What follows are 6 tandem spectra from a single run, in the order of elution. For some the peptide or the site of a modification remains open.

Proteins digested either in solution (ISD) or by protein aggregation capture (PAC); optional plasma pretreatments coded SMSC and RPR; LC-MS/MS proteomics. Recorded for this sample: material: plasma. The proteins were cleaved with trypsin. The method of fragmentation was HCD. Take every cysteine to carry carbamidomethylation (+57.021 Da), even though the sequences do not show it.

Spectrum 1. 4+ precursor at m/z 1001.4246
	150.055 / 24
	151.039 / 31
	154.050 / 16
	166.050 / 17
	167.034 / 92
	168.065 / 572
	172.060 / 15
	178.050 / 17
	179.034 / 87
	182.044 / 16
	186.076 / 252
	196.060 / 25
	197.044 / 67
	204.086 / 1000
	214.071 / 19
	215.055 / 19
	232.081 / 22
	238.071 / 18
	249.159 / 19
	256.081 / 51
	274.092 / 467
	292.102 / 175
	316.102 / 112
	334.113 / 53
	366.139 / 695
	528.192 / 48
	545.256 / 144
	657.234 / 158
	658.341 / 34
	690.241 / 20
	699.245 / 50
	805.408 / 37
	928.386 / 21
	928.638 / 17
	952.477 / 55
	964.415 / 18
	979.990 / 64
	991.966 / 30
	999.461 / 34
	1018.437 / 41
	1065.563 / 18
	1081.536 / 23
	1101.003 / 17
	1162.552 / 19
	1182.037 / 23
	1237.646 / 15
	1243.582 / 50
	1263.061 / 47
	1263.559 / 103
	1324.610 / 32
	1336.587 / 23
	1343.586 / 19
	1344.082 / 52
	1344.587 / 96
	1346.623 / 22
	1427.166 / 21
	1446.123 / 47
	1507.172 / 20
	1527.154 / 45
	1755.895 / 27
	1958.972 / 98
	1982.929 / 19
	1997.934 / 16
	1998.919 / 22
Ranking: {"YLGN(HexNAc5Hex4NeuAc2)ATAIFFLPDEGK with an M+1 precursor": 0.90}
Residues the ladder does not order: Y1-A5, T6-A7, P12-K16
Peak annotations:
	150.055 / 24 (?)
	151.039 / 31 (?)
	154.050 / 16 (?)
	166.050 / 17 (?)
	167.034 / 92 (?)
	168.065 / 572 (HexNAc-2H2O)
	172.060 / 15 (?)
	178.050 / 17 (?)
	179.034 / 87 (?)
	182.044 / 16 (?)
	186.076 / 252 (HexNAc-H2O)
	196.060 / 25 (?)
	197.044 / 67 (?)
	204.086 / 1000 (HexNAc)
	214.071 / 19 (?)
	215.055 / 19 (?)
	232.081 / 22 (?)
	238.071 / 18 (?)
	249.159 / 19 (a2)
	256.081 / 51 (?)
	274.092 / 467 (NeuAc-H2O)
	292.102 / 175 (NeuAc)
	316.102 / 112 (?)
	334.113 / 53 (?)
	366.139 / 695 (HexHexNAc)
	528.192 / 48 (Hex2HexNAc)
	545.256 / 144 (y5)
	657.234 / 158 (HexHexNAcNeuAc)
	658.341 / 34 (y6)
	690.241 / 20 (?)
	699.245 / 50 (?)
	805.408 / 37 (y7)
	928.386 / 21 (?)
	928.638 / 17 (?)
	952.477 / 55 (y8)
	964.415 / 18 (?)
	979.990 / 64 (Y1^2+)
	991.966 / 30 (?)
	999.461 / 34 (?)
	1018.437 / 41 (?)
	1065.563 / 18 (y9)
	1081.536 / 23 (b10-NH3)
	1101.003 / 17 (?)
	1162.552 / 19 (Y3^2+)
	1182.037 / 23 (?)
	1237.646 / 15 (y11)
	1243.582 / 50 (Y4^2+)
	1263.061 / 47 (?)
	1263.559 / 103 (?)
	1324.610 / 32 (Y5^2+)
	1336.587 / 23 (?)
	1343.586 / 19 (?)
	1344.082 / 52 (?)
	1344.587 / 96 (?)
	1346.623 / 22 (?)
	1427.166 / 21 (?)
	1446.123 / 47 (?)
	1507.172 / 20 (?)
	1527.154 / 45 (?)
	1755.895 / 27 (Y0)
	1958.972 / 98 (Y1)
	1982.929 / 19 (?)
	1997.934 / 16 (?)
	1998.919 / 22 (?)

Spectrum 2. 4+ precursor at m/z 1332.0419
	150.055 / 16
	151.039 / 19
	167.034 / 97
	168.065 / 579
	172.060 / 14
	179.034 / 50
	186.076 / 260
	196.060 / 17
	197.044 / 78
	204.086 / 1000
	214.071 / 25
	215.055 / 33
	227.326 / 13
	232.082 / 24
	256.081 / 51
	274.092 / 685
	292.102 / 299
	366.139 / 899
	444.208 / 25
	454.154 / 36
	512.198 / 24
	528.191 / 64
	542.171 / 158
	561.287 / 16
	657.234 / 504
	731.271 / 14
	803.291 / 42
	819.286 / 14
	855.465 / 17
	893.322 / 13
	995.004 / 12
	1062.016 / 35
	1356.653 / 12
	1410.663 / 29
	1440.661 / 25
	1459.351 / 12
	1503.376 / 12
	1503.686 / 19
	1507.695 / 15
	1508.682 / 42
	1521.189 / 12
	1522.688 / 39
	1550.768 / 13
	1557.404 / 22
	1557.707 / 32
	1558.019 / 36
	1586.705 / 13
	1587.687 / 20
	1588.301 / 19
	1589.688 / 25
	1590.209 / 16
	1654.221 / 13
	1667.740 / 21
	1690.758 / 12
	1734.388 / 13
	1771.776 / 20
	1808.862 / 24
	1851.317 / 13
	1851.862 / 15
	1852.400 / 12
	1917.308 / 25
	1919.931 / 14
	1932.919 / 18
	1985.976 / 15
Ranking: no peptide assigned

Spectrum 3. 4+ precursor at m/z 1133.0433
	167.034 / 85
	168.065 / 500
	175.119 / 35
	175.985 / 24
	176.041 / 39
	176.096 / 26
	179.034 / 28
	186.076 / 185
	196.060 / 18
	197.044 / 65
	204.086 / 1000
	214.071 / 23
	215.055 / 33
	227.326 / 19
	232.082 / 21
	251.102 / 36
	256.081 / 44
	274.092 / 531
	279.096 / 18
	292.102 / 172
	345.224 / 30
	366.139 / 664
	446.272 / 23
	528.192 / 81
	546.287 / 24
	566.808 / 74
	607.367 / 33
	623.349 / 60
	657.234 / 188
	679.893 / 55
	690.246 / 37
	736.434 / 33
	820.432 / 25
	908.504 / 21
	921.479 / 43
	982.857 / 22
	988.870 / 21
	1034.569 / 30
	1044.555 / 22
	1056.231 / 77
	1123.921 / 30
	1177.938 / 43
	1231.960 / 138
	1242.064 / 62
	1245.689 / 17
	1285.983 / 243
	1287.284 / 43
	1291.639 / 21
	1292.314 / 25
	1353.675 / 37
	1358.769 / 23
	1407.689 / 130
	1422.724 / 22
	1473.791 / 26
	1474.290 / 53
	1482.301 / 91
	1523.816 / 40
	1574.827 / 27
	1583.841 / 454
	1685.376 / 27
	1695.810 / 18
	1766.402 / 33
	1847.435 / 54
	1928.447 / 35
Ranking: {"LSLHRPALEDLLLGSEANLTCTLTGLR with an N-glycan of about 1566 Da, composition not settled": 0.90}
Peak annotations:
	167.034 / 85 (?)
	168.065 / 500 (HexNAc-2H2O)
	175.119 / 35 (y1)
	175.985 / 24 (?)
	176.041 / 39 (?)
	176.096 / 26 (?)
	179.034 / 28 (?)
	186.076 / 185 (HexNAc-H2O)
	196.060 / 18 (?)
	197.044 / 65 (?)
	204.086 / 1000 (HexNAc)
	214.071 / 23 (?)
	215.055 / 33 (?)
	227.326 / 19 (?)
	232.082 / 21 (?)
	251.102 / 36 (?)
	256.081 / 44 (?)
	274.092 / 531 (?)
	279.096 / 18 (?)
	292.102 / 172 (?)
	345.224 / 30 (y3)
	366.139 / 664 (HexHexNAc)
	446.272 / 23 (y4)
	528.192 / 81 (Hex2HexNAc)
	546.287 / 24 (?)
	566.808 / 74 (b10^2+)
	607.367 / 33 (b5)
	623.349 / 60 (b11^2+)
	657.234 / 188 (?)
	679.893 / 55 (b12^2+)
	690.246 / 37 (?)
	736.434 / 33 (b13^2+)
	820.432 / 25 (y7)
	908.504 / 21 (b17^2+)
	921.479 / 43 (y8)
	982.857 / 22 (?)
	988.870 / 21 (?)
	1034.569 / 30 (y9)
	1044.555 / 22 (?)
	1056.231 / 77 (Y1^3+)
	1123.921 / 30 (Y2^3+)
	1177.938 / 43 (Y3^3+)
	1231.960 / 138 (Y4^3+)
	1242.064 / 62 (?)
	1245.689 / 17 (b11)
	1285.983 / 243 (Y5^3+)
	1287.284 / 43 (?)
	1291.639 / 21 (?)
	1292.314 / 25 (?)
	1353.675 / 37 (?)
	1358.769 / 23 (b12)
	1407.689 / 130 (?)
	1422.724 / 22 (?)
	1473.791 / 26 (?)
	1474.290 / 53 (?)
	1482.301 / 91 (Y0^2+)
	1523.816 / 40 (?)
	1574.827 / 27 (?)
	1583.841 / 454 (Y1^2+)
	1685.376 / 27 (Y2^2+)
	1695.810 / 18 (?)
	1766.402 / 33 (Y3^2+)
	1847.435 / 54 (Y4^2+)
	1928.447 / 35 (Y5^2+)

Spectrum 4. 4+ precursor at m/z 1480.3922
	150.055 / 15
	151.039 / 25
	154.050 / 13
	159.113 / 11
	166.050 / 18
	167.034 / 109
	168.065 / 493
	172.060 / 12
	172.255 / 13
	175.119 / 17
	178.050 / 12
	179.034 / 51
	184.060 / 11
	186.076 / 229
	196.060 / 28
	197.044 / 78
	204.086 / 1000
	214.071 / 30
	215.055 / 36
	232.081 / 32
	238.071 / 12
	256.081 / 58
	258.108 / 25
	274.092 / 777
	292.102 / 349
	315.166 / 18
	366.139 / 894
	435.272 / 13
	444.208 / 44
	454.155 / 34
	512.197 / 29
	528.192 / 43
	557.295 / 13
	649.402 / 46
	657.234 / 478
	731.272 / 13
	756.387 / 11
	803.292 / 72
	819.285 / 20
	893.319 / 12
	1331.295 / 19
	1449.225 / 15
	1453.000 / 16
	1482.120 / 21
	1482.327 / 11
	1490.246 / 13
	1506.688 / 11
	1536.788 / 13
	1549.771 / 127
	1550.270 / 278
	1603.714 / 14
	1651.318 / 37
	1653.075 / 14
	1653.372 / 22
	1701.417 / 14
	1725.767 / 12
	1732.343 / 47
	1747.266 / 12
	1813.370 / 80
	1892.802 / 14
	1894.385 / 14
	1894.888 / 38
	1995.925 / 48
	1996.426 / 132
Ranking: {"SVQEIQATFFYFTPNKTEDTIFLR plus an N-glycan near 3023 Da; its composition is open": 0.90}
Peak annotations:
	150.055 / 15 (?)
	151.039 / 25 (?)
	154.050 / 13 (?)
	159.113 / 11 (a2)
	166.050 / 18 (?)
	167.034 / 109 (?)
	168.065 / 493 (HexNAc-2H2O)
	172.060 / 12 (?)
	172.255 / 13 (?)
	175.119 / 17 (y1)
	178.050 / 12 (?)
	179.034 / 51 (?)
	184.060 / 11 (?)
	186.076 / 229 (HexNAc-H2O)
	196.060 / 28 (?)
	197.044 / 78 (?)
	204.086 / 1000 (HexNAc)
	214.071 / 30 (?)
	215.055 / 36 (?)
	232.081 / 32 (?)
	238.071 / 12 (?)
	256.081 / 58 (?)
	258.108 / 25 (internal QE)
	274.092 / 777 (NeuAc-H2O)
	292.102 / 349 (NeuAc)
	315.166 / 18 (b3)
	366.139 / 894 (HexHexNAc)
	435.272 / 13 (y3)
	444.208 / 44 (b4)
	454.155 / 34 (?)
	512.197 / 29 (?)
	528.192 / 43 (Hex2HexNAc)
	557.295 / 13 (b5)
	649.402 / 46 (y5)
	657.234 / 478 (HexHexNAcNeuAc)
	731.272 / 13 (?)
	756.387 / 11 (b7)
	803.292 / 72 (?)
	819.285 / 20 (?)
	893.319 / 12 (?)
	1331.295 / 19 (?)
	1449.225 / 15 (?)
	1453.000 / 16 (?)
	1482.120 / 21 (?)
	1482.327 / 11 (?)
	1490.246 / 13 (?)
	1506.688 / 11 (?)
	1536.788 / 13 (?)
	1549.771 / 127 (Y1^2+)
	1550.270 / 278 (Y1^2+ isotope)
	1603.714 / 14 (?)
	1651.318 / 37 (Y2^2+)
	1653.075 / 14 (?)
	1653.372 / 22 (?)
	1701.417 / 14 (?)
	1725.767 / 12 (?)
	1732.343 / 47 (Y3^2+)
	1747.266 / 12 (?)
	1813.370 / 80 (Y4^2+)
	1892.802 / 14 (?)
	1894.385 / 14 (Y5^2+)
	1894.888 / 38 (Y5^2+ isotope)
	1995.925 / 48 (?)
	1996.426 / 132 (?)

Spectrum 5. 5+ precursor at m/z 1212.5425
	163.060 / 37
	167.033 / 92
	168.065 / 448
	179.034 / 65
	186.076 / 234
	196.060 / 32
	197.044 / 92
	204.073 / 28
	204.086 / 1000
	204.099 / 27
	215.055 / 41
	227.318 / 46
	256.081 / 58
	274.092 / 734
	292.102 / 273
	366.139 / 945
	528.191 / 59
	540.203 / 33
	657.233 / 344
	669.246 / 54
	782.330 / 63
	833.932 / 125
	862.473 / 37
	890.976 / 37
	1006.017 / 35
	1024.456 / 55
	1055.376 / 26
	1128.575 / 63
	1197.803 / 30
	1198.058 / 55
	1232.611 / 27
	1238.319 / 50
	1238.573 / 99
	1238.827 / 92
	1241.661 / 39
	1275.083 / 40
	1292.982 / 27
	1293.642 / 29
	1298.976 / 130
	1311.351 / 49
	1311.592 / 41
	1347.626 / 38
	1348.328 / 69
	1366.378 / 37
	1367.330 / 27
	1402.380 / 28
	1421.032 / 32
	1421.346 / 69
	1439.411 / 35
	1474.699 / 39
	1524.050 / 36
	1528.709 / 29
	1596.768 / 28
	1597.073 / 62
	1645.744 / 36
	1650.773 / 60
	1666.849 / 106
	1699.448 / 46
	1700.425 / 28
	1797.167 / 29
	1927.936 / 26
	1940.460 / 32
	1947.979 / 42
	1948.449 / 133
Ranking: {"ADTHDEILEGLNFN(HexNAc4Hex6NeuAc2)LTEIPEAQIHEGFQELLR": 0.90}
Residues the ladder does not order: A1-D5, L8-E9, G10-I18, P19-Q22, H24-E25, G26-R32
Peak annotations:
	163.060 / 37 (?)
	167.033 / 92 (?)
	168.065 / 448 (HexNAc-2H2O)
	179.034 / 65 (?)
	186.076 / 234 (HexNAc-H2O)
	196.060 / 32 (?)
	197.044 / 92 (?)
	204.073 / 28 (?)
	204.086 / 1000 (HexNAc)
	204.099 / 27 (?)
	215.055 / 41 (?)
	227.318 / 46 (?)
	256.081 / 58 (?)
	274.092 / 734 (NeuAc-H2O)
	292.102 / 273 (NeuAc)
	366.139 / 945 (HexHexNAc)
	528.191 / 59 (Hex2HexNAc)
	540.203 / 33 (b5)
	657.233 / 344 (HexHexNAcNeuAc)
	669.246 / 54 (b6)
	782.330 / 63 (b7)
	833.932 / 125 (y14^2+)
	862.473 / 37 (y7)
	890.976 / 37 (?)
	1006.017 / 35 (?)
	1024.456 / 55 (b9)
	1055.376 / 26 (?)
	1128.575 / 63 (y9)
	1197.803 / 30 (?)
	1198.058 / 55 (?)
	1232.611 / 27 (?)
	1238.319 / 50 (?)
	1238.573 / 99 (?)
	1238.827 / 92 (?)
	1241.661 / 39 (y10)
	1275.083 / 40 (?)
	1292.982 / 27 (?)
	1293.642 / 29 (?)
	1298.976 / 130 (Y1^3+)
	1311.351 / 49 (?)
	1311.592 / 41 (?)
	1347.626 / 38 (?)
	1348.328 / 69 (?)
	1366.378 / 37 (?)
	1367.330 / 27 (?)
	1402.380 / 28 (?)
	1421.032 / 32 (?)
	1421.346 / 69 (?)
	1439.411 / 35 (?)
	1474.699 / 39 (Y4^3+)
	1524.050 / 36 (?)
	1528.709 / 29 (Y5^3+)
	1596.768 / 28 (?)
	1597.073 / 62 (?)
	1645.744 / 36 (?)
	1650.773 / 60 (?)
	1666.849 / 106 (y14)
	1699.448 / 46 (?)
	1700.425 / 28 (?)
	1797.167 / 29 (?)
	1927.936 / 26 (?)
	1940.460 / 32 (?)
	1947.979 / 42 (?)
	1948.449 / 133 (?)

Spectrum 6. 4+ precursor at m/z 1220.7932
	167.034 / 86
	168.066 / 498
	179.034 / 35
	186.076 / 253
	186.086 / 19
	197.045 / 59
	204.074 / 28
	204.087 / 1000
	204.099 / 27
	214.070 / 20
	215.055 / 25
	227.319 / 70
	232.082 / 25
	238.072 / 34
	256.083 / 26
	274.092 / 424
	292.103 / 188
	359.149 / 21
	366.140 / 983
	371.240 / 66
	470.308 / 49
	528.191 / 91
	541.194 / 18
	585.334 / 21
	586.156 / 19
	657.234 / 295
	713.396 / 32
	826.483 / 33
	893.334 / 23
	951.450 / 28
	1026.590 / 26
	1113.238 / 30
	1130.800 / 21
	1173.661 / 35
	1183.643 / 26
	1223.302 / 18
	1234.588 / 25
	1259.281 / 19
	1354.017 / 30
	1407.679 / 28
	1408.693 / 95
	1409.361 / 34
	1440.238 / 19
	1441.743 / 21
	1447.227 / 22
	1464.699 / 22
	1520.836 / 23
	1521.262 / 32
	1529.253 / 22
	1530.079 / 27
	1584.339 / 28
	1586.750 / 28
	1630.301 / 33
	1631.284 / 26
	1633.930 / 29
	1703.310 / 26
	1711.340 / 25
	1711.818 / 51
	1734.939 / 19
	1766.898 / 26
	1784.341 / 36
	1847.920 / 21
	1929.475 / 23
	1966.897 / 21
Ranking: {"VSNQTLSLFFTVLQDVPVR plus an N-glycan near 2717 Da; its composition is open": 0.90}
Peak annotations:
	167.034 / 86 (?)
	168.066 / 498 (HexNAc-2H2O)
	179.034 / 35 (?)
	186.076 / 253 (HexNAc-H2O)
	186.086 / 19 (?)
	197.045 / 59 (?)
	204.074 / 28 (?)
	204.087 / 1000 (HexNAc)
	204.099 / 27 (?)
	214.070 / 20 (?)
	215.055 / 25 (?)
	227.319 / 70 (?)
	232.082 / 25 (?)
	238.072 / 34 (?)
	256.083 / 26 (?)
	274.092 / 424 (NeuAc-H2O)
	292.103 / 188 (NeuAc)
	359.149 / 21 (?)
	366.140 / 983 (HexHexNAc)
	371.240 / 66 (y3)
	470.308 / 49 (y4)
	528.191 / 91 (Hex2HexNAc)
	541.194 / 18 (?)
	585.334 / 21 (y5)
	586.156 / 19 (?)
	657.234 / 295 (HexHexNAcNeuAc)
	713.396 / 32 (y6)
	826.483 / 33 (y7)
	893.334 / 23 (?)
	951.450 / 28 (?)
	1026.590 / 26 (y9)
	1113.238 / 30 (?)
	1130.800 / 21 (?)
	1173.661 / 35 (y10)
	1183.643 / 26 (Y1^2+)
	1223.302 / 18 (?)
	1234.588 / 25 (?)
	1259.281 / 19 (?)
	1354.017 / 30 (?)
	1407.679 / 28 (?)
	1408.693 / 95 (?)
	1409.361 / 34 (?)
	1440.238 / 19 (?)
	1441.743 / 21 (?)
	1447.227 / 22 (Y4^2+)
	1464.699 / 22 (?)
	1520.836 / 23 (y13)
	1521.262 / 32 (?)
	1529.253 / 22 (?)
	1530.079 / 27 (?)
	1584.339 / 28 (?)
	1586.750 / 28 (?)
	1630.301 / 33 (?)
	1631.284 / 26 (?)
	1633.930 / 29 (y14)
	1703.310 / 26 (?)
	1711.340 / 25 (?)
	1711.818 / 51 (?)
	1734.939 / 19 (?)
	1766.898 / 26 (?)
	1784.341 / 36 (?)
	1847.920 / 21 (?)
	1929.475 / 23 (?)
	1966.897 / 21 (?)